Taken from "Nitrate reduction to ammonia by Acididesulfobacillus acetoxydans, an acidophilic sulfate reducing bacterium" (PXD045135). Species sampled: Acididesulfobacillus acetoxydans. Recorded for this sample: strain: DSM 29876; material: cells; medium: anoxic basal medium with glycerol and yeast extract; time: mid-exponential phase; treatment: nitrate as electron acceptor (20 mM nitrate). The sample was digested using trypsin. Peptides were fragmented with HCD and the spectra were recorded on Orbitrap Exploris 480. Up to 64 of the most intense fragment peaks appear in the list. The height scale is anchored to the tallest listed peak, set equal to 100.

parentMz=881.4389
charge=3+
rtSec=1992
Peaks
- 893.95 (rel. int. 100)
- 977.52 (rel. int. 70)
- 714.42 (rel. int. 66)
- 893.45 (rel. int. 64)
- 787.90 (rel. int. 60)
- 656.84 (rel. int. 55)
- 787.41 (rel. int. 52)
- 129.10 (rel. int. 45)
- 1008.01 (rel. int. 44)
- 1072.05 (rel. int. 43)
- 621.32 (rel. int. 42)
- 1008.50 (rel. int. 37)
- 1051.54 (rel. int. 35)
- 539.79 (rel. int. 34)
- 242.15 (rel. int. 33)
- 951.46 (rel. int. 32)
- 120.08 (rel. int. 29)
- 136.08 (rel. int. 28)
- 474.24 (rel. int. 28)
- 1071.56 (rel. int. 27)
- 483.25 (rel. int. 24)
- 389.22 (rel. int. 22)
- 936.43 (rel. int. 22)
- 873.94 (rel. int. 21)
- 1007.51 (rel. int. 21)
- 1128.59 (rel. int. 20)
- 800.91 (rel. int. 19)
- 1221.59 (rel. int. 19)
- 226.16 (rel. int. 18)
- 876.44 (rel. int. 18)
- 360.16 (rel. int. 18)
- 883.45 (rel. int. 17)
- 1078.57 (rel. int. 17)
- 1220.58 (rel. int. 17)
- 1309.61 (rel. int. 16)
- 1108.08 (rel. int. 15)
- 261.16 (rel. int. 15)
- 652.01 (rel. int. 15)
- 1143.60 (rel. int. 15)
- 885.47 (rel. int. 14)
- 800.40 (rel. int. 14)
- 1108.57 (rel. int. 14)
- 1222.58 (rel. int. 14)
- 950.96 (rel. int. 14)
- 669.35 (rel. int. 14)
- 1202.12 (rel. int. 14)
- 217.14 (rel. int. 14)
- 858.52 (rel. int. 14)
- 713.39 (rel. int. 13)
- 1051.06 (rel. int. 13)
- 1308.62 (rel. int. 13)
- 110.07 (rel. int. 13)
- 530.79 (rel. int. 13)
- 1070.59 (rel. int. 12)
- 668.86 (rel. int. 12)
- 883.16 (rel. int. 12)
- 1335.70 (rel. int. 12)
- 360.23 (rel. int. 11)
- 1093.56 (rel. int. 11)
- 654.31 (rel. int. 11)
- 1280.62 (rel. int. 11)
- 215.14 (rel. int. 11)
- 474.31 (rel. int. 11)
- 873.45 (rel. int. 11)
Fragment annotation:
* 261.16 = y3 +GGK
* 360.23 = y4 +V
* 714.42 = y7 +PEK
* 1335.70 = y12
* 1221.59 = y22^2+
* 936.43 = b8
* 1220.58 = b11 +LGN
* 654.31 = b12^2+ +S
* 129.10 = y1-H2O
* 120.08 = imm(F)
* 136.08 = imm(Y)
Proposed peptide: SLRMEGFDLGNSPFDYVPEKVGGK
Reliability: 90%
Calculated mass: 2641.2846 Da
Precursor mass error: +3.9 ppm
Cleavages seen: 7 of 23
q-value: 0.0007
Protein match: Probable 2-phosphosulfolactate phosphatase (comB, A0A8S0Y060)
Protein positions: 100-123
Protein's organism: Acididesulfobacillus acetoxydans
Precursor neutral mass: 2641.295 Da
Likely also present: GAIFLKIDPDIPSSDREPEQFLR, 3+, precursor 881.80. Ions: b3 242.15, b4 389.22, b8 858.52, b10 1070.59